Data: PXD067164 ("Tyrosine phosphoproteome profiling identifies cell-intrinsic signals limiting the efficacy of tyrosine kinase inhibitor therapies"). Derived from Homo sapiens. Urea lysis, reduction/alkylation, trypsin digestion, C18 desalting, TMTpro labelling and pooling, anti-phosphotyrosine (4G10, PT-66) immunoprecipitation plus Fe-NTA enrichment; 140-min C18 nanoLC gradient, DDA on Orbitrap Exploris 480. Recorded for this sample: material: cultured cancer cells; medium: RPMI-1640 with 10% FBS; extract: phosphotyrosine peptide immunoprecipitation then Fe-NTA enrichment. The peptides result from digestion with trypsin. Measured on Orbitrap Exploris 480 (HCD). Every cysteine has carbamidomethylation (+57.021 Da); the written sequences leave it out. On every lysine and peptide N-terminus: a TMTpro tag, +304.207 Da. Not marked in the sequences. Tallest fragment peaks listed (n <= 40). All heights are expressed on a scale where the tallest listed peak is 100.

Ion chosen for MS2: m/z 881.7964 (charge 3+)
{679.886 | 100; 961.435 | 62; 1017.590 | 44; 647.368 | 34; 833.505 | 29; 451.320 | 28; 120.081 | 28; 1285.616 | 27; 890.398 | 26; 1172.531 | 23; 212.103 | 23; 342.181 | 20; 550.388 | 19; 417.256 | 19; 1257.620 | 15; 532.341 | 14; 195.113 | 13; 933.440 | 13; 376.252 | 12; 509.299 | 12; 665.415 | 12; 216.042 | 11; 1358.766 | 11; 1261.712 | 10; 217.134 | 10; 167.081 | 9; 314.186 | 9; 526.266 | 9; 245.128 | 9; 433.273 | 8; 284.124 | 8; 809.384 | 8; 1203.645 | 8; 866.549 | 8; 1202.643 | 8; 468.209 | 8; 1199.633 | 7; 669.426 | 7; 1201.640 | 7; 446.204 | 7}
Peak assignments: y1 = 451.32, y2 = 550.39, y3 = 665.42, y5 = 833.51, y5++ = 417.26, y7 = 1017.59, y7++ = 509.30, y9 = 1261.71, y10 = 1358.77, y10++ = 679.89, b1 = 376.25, b2 = 433.27, b3 = 532.34, b4 = 647.37, b5 = 890.40, b6 = 961.44, b8 = 1172.53, b9 = 1285.62, a6 = 933.44, a9 = 1257.62, internal PP = 195.11, internal PN = 212.10, internal PF-CO = 217.13, internal PF = 245.13, internal PAD = 284.12, internal PPF = 342.18, internal PSPAD = 468.21, internal PPFPS = 526.27, Imm-F = 120.08, Imm-Y(ph) = 216.04
Interpretation: AGVDY[+79.9663]APNLPPFPSPADVK [99%]
Share of listed intensity explained: 90%
Backbone bonds with an ion: 14 of 18
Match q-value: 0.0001
Species: Homo sapiens
Neutral mass: 2642.367 Da
Order taken from the database: P7-N8, P11-F12, P13-S14, P15-A16